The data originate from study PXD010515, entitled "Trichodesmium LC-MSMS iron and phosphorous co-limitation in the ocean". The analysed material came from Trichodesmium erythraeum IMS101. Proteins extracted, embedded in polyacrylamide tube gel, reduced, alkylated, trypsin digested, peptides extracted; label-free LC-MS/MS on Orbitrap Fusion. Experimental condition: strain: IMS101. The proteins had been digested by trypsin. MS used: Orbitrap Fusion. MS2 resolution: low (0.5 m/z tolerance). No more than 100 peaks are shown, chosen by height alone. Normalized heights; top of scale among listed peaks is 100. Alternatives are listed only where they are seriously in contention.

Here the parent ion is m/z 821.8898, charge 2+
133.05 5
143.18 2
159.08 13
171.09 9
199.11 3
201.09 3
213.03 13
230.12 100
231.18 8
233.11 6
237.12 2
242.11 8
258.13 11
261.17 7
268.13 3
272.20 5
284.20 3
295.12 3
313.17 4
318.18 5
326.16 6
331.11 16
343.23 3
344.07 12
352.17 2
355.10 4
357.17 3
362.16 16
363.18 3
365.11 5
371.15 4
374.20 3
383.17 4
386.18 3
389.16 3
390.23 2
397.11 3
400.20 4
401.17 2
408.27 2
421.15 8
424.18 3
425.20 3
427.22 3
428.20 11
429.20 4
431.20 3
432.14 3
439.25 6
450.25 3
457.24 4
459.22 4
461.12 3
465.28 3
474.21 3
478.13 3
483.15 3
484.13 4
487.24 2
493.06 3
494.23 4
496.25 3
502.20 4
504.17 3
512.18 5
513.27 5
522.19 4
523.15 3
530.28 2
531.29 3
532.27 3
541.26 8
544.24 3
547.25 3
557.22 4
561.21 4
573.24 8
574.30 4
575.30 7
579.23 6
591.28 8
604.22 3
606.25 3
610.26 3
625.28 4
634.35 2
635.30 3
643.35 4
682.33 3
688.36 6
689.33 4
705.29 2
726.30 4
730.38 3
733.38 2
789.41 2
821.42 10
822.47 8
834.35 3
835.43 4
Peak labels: 230.12: y2; 331.11: y3; 213.03: y2-NH3; 159.08: immonium W; 428.20: b4; 171.09: b2; 573.24: y5-H2O; 242.11: b3; 591.28: y5; 541.26: b5; 688.36: b6; 133.05: y1; 513.27: a5; 400.20: a4; 835.43: b7; 429.20: b4 isotope; 494.23: y4; 313.17: y3-H2O; 143.18: a2
Suggested sequence: GLAWLFFGC[Carbamidomethyl]PYTPN
Match confidence: 0.99
Other possibilities: none found
PTMs: carbamidomethylation on C9; Chemical formula: C80H107N17O19S; Precursor mass error: +0.0 ppm; Protein's organism: Trichodesmium erythraeum; Measured neutral mass: 1641.765 Da; Cleavage: one end was not made by the enzyme